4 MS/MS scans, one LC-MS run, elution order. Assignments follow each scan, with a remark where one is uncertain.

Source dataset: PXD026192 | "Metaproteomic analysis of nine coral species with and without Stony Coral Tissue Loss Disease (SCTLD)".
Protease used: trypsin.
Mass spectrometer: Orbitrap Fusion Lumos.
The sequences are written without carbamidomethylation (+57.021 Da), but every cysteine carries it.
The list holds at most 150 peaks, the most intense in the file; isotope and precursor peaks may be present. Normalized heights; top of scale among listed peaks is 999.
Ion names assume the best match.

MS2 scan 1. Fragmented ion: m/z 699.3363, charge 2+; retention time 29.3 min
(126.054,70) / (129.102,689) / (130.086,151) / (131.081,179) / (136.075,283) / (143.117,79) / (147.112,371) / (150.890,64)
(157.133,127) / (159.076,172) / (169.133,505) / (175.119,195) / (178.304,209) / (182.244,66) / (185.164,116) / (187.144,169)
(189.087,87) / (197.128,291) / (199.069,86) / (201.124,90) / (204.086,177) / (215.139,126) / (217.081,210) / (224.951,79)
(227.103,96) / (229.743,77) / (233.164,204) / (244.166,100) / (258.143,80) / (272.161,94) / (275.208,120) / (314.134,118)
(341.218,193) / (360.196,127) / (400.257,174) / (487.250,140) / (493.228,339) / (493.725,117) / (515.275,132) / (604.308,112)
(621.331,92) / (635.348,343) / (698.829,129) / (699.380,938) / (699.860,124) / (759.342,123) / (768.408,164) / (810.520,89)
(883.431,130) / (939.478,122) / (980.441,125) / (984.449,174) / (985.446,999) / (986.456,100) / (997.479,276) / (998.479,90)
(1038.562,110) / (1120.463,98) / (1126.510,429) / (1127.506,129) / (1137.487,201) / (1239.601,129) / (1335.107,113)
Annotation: 147.112 -> y1, 275.208 -> y2, 621.331 -> y5, 768.408 -> y6, 883.431 -> y7, 997.479 -> y8, 1126.510 -> y9, 1239.601 -> y10, 159.076 -> b2, 272.161 -> b3, 129.102 -> y1-H2O, 130.086 -> y1-NH3, 604.308 -> y5-NH3, 980.441 -> y8-NH3, 759.342 -> b7-H2O, 131.081 -> a2, 244.166 -> a3, 998.479 -> y8 isotope, 1127.506 -> y9 isotope
ID: SAIENDFNTMKK, good
PTMs: none
Cleavages seen: 8 of 11

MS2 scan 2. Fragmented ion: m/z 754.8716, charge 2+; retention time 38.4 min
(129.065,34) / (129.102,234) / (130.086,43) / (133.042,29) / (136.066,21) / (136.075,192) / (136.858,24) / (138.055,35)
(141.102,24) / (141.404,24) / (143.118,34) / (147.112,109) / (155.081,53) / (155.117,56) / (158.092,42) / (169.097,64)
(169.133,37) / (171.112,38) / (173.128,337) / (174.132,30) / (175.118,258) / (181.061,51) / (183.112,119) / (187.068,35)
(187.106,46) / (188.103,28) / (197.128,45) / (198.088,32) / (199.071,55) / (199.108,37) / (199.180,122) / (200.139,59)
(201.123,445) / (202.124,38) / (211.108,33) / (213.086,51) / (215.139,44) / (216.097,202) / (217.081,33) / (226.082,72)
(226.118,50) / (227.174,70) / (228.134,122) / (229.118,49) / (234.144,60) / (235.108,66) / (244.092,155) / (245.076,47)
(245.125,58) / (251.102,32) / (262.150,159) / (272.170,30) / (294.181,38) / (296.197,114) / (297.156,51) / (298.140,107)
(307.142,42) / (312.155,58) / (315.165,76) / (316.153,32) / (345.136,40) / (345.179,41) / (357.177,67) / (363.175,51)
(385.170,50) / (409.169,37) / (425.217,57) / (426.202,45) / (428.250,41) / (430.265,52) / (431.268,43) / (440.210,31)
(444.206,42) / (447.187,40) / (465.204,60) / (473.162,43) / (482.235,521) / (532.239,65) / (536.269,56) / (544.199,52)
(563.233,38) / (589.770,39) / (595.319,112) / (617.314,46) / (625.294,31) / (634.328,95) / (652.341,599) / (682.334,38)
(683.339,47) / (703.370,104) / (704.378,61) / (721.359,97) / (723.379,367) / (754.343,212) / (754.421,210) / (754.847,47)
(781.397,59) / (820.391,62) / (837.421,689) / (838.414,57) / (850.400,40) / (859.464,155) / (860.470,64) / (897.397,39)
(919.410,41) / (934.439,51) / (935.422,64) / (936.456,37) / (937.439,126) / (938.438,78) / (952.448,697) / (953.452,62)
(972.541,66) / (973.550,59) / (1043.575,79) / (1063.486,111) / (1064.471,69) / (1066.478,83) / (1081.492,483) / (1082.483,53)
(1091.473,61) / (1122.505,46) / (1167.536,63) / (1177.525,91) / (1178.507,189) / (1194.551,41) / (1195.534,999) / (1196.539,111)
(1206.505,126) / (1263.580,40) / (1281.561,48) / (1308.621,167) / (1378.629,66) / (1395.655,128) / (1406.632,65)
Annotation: no assignments
ID: not identified

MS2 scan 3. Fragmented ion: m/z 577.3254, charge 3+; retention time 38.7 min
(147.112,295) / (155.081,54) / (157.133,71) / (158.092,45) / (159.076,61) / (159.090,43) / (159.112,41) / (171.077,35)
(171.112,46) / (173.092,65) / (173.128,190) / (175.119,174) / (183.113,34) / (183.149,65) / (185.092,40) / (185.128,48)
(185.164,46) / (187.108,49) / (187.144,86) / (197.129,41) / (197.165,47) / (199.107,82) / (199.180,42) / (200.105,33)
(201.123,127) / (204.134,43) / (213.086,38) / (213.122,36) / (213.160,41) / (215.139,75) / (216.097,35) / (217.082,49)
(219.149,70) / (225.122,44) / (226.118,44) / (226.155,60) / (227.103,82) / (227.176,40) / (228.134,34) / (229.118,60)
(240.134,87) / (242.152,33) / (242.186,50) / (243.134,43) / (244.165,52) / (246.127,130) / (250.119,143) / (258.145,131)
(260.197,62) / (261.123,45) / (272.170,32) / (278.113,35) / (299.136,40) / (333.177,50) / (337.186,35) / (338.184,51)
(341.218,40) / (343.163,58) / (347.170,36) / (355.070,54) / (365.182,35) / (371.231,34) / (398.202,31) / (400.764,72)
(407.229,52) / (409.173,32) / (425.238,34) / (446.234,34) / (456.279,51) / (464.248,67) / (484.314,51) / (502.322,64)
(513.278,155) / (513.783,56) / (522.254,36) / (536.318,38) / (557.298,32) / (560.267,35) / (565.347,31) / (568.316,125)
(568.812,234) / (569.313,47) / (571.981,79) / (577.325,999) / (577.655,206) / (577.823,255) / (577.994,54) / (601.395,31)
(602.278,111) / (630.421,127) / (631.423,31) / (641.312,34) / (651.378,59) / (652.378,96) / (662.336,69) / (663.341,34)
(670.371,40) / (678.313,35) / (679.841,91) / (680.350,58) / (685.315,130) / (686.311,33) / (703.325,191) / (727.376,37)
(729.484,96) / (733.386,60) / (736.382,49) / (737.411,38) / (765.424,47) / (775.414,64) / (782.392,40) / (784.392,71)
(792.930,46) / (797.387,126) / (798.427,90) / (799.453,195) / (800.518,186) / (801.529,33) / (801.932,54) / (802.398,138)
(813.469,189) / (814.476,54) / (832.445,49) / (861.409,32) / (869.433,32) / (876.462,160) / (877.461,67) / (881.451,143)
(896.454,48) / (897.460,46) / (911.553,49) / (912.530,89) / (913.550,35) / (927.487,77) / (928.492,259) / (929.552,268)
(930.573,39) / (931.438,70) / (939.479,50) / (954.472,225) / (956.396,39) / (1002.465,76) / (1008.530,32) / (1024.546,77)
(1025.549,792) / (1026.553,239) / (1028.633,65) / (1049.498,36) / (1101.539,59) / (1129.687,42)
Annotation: no assignments
ID: not identified

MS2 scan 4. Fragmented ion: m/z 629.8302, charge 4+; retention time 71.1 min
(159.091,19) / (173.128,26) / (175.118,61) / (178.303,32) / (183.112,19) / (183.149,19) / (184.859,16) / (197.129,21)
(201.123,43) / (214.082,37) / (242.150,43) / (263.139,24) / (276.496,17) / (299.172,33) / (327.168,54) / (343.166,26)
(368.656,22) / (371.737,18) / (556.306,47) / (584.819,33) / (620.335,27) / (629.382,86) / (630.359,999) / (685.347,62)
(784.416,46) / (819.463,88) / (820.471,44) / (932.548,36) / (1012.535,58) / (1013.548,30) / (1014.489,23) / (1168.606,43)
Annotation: 175.118 -> y1, 556.306 -> y4, 685.347 -> y5, 784.416 -> y6, 1012.535 -> y8, 1168.606 -> y10, 584.819 -> y10^2+, 620.335 -> y11^2+, 242.150 -> b2
ID: LQVEHPITEMVAGVDLVEHMIR, good
PTMs: none
Cleavages seen: 8 of 21